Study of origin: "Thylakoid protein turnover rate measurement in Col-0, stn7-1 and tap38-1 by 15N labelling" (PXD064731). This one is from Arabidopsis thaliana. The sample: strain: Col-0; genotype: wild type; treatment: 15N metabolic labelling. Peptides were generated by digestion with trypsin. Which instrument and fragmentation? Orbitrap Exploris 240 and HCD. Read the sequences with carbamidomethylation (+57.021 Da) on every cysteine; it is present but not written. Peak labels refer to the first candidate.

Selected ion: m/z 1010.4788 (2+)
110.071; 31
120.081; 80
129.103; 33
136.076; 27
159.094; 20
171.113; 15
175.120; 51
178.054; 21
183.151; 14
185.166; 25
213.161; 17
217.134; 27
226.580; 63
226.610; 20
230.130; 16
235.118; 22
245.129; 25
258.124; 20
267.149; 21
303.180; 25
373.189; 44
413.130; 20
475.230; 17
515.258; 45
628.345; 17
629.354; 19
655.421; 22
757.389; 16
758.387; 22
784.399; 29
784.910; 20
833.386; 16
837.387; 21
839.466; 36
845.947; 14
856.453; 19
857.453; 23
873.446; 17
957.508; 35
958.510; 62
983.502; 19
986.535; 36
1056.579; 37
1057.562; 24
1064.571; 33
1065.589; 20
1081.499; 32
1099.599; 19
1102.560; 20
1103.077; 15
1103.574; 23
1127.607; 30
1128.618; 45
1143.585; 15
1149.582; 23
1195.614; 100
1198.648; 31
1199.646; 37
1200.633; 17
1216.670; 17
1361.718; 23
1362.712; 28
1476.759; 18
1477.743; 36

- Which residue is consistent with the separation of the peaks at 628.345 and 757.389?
  Taking the difference yields 129.044, in agreement with glutamine (Q) with deamidation, residue mass 129.043.

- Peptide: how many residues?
  Residue count: 19.

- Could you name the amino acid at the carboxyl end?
  R, that is, arginine.

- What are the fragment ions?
  - Y immonium, 136.076
- y1, 175.120
- b4-18, 413.130
- y5, 515.258
- y6, 628.345
- y7, 757.389
- y8, 856.453
- y9, 957.508
- y10, 1056.579
- y11, 1127.607
- y12, 1198.648
- y12 13C, 1199.646
- y13, 1361.718
- y13 13C, 1362.712
- y14, 1476.759

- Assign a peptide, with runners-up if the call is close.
  1) EEDGIDYAAVTVQ(+0.98)LPGGER (confidence 0.99)

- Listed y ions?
  y1, y5, y6, y7, y8, y9, y10, y11, y12, y13 and y14.